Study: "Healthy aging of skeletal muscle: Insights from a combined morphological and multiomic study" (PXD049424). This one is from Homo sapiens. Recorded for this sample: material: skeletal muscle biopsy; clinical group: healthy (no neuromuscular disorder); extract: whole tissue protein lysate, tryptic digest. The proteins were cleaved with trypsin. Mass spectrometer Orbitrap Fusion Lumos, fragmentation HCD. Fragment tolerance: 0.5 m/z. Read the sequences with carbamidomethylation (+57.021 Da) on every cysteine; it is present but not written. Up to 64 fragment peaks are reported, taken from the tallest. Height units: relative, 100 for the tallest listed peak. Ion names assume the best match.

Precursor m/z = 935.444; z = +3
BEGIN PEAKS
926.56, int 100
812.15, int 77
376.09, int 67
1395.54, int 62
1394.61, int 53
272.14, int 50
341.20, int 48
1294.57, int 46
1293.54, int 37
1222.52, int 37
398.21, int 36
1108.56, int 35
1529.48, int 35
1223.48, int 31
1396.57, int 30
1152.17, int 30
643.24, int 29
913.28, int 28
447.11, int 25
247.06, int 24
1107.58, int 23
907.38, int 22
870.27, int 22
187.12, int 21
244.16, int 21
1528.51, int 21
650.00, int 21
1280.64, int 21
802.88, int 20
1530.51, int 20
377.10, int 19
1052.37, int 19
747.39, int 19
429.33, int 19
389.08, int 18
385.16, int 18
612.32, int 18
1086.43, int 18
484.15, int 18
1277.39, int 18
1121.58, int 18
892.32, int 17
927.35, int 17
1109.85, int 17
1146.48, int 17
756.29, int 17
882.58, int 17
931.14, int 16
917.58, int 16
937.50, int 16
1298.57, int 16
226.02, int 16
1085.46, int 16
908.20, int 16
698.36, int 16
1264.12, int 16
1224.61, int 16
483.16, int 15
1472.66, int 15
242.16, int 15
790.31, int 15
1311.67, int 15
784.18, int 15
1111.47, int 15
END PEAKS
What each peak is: -
Possible identities: not identified